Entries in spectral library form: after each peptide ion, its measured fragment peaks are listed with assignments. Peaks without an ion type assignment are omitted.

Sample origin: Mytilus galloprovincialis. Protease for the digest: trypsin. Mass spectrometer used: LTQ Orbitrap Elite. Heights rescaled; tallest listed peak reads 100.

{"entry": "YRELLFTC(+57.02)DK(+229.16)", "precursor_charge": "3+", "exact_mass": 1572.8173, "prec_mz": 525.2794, "peakList": [[120.081, 100, "Imm-F"], [376.275, 59, "y1"], [230.170, 58, "intact tag"], [675.379, 52, "b5"], [491.303, 33, "y2"], [647.387, 32, "a5"], [651.332, 32, "y3"], [136.075, 25, "Imm-Y"], [794.455, 14, "a6"], [562.300, 13, "b4"], [822.450, 10, "b6"], [752.381, 8, "y4"], [449.215, 8, "b3"], [432.187, 7, "b3-NH3"], [102.055, 7, "Imm-E"], [534.304, 7, "a4"], [112.087, 6, "Imm-R-NH3"]]}
Probability: 0.99

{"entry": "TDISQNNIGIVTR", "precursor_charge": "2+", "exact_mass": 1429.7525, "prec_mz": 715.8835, "peakList": [[1101.600, 100, "y10"], [886.510, 56, "y8"], [545.341, 54, "y5"], [217.082, 37, "b2"], [1014.569, 31, "y9"], [772.466, 26, "y7"], [175.119, 25, "y1"], [658.424, 22, "y6"], [189.087, 20, "a2"], [997.542, 18, "y9-NH3"], [1084.575, 16, "y10-NH3"], [375.235, 14, "y3"], [276.166, 12, "y2"], [201.123, 11, "int(IS)"], [1214.682, 11, "y11"], [755.441, 9, "y7-NH3"], [259.140, 9, "y2-NH3"], [216.098, 8, "int(SQ)"], [869.483, 7, "y8-NH3"], [488.319, 7, "y4"], [330.166, 7, "b3"], [229.093, 6, "int(NN)"], [444.183, 5, "int(SQNN)"], [358.208, 4, "y3-NH3"], [101.070, 4, "Imm-Q"], [357.154, 4, "int(QNN)"], [173.128, 4, "int(IS-CO)"], [1083.588, 4, "y10-H2O"], [158.092, 3, "y1-NH3"], [399.199, 3, "int(NNIG)"], [1329.709, 3, "y12"], [868.499, 3, "y8-H2O"]]}
Probability: 0.99